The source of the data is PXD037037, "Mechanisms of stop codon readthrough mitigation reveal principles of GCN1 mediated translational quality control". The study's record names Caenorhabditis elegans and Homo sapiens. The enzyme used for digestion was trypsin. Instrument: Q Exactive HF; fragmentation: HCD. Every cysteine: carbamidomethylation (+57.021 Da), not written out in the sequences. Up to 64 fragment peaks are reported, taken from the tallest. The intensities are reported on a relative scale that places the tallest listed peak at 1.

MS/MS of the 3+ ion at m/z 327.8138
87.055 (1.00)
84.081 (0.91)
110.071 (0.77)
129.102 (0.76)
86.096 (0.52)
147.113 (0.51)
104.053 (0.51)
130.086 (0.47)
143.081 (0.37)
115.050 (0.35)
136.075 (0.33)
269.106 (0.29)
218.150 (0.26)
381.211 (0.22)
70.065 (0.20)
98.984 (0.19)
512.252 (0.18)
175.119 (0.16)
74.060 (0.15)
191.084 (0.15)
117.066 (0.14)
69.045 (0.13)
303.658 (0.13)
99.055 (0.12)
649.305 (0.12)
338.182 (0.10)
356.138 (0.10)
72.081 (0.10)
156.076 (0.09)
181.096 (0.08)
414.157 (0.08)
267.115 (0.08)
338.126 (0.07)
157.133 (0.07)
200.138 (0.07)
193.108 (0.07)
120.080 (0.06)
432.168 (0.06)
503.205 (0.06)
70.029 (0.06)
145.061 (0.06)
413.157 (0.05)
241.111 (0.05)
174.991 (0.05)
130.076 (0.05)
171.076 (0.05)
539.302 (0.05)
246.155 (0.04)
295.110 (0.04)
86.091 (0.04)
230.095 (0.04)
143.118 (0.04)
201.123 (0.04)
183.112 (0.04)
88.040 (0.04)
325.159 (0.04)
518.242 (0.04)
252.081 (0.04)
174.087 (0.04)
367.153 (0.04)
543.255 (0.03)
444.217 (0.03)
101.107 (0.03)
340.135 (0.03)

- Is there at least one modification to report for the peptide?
  No modification to report.

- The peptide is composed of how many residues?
  9 residues.

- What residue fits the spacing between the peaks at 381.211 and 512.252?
  Between the peaks lies a gap of 131.041, matching methionine (M), for which the residue mass is 131.040.

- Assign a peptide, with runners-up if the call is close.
    GGSMHMYAK, near certain

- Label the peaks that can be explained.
  y1++ 74.06
K-NH3 immonium 84.08
a2+ 87.06
K immonium 101.11
M immonium 104.05
H immonium 110.07
b2+ 115.05
int. GS-CO 117.07
y1-H2O+ 129.10
y1-NH3+ 130.09
Y immonium 136.08
int. GS 145.06
y1+ 147.11
a3+ 174.09
y2-H2O+ 200.14
y2-NH3+ 201.12
y2+ 218.15
int. MH-CO 241.11
int. MY-CO 267.12
int. MH 269.11
int. MY 295.11
y5++ 325.16
int. SMH-H2O 338.13
int. SMH 356.14
y3+ 381.21
int. GSMH 413.16
int. HMY 432.17
int. HMYA 503.21
y4+ 512.25
y5+ 649.31

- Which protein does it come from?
  Pyruvate dehydrogenase E1 component subunit alpha, somatic form, mitochondrial (PDHA1, P08559, Homo sapiens), residues 150 to 158.

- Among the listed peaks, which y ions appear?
  y1, y2, y3, y4 and y5.

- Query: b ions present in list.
  b2.

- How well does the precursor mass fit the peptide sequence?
  The error is -1.3 ppm relative to the theoretical m/z of 327.8142.